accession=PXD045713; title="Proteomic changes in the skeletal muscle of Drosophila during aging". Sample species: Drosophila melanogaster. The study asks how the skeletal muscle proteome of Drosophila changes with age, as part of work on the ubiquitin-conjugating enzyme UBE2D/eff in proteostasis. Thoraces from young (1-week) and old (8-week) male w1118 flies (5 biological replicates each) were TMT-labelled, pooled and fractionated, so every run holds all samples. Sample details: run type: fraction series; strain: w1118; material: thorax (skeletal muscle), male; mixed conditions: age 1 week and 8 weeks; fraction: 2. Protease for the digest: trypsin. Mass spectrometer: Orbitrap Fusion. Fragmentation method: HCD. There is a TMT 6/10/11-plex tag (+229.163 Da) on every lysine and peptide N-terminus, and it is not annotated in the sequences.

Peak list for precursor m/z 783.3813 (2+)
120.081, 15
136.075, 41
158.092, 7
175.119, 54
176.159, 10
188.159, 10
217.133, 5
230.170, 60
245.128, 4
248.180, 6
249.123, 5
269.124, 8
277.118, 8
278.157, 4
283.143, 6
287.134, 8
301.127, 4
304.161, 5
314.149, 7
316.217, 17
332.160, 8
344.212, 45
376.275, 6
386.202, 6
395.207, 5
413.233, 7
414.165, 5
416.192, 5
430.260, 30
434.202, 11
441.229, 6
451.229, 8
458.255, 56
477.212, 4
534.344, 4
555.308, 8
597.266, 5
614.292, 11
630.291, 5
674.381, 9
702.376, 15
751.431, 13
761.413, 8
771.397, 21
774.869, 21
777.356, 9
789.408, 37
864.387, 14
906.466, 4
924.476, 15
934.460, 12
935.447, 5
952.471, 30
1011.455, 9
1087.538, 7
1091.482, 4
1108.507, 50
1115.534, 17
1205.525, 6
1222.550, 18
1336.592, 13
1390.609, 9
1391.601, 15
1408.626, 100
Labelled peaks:
| m/z | ion |
|---|---|
| 230.170 | tag ion |
| 458.255 | b2 |
| 175.119 | y1 |
| 1108.507 | y8 |
| 344.212 | b1 |
| 136.075 | immonium Y |
| 789.408 | b5 |
| 430.260 | a2 |
| 952.471 | b6 |
| 774.869 | p-NH3++ |
| 771.397 | b5-H2O |
| 1222.550 | y9 |
| 1115.534 | b7 |
| 316.217 | a1 |
| 120.081 | immonium F |
| 702.376 | b4 |
| 924.476 | a6 |
| 864.387 | y6 |
| 934.460 | b6-H2O |
| 434.202 | y3-NH3 |
| 614.292 | y4 |
| 777.356 | y5 |
| 1011.455 | y7 |
| 674.381 | a4 |
| 761.413 | a5 |
| 451.229 | y3 |
| 277.118 | FE internal |
| 332.160 | PFS internal |
| 555.308 | b3 |
| 287.134 | y2-NH3 |
| 1087.538 | a7 |
| 158.092 | y1-NH3 |
| 314.149 | PFS-H2O internal |
| 441.229 | b2-NH3 |
| 1205.525 | y9-NH3 |
| 249.123 | FE-CO internal |
| 304.161 | y2 |
| 217.133 | PF-CO internal |
| 935.447 | b6-NH3 |
| 414.165 | SYY internal |
| 597.266 | y4-NH3 |
| 245.128 | PF internal |
| 1091.482 | y8-NH3 |
Putative IDs:
1) NNPFSYYFER 99%
Mods: only the fixed ones | Mass error: -2.1 ppm | Neutral mass: 1564.748 Da | Stretches of unproven order: none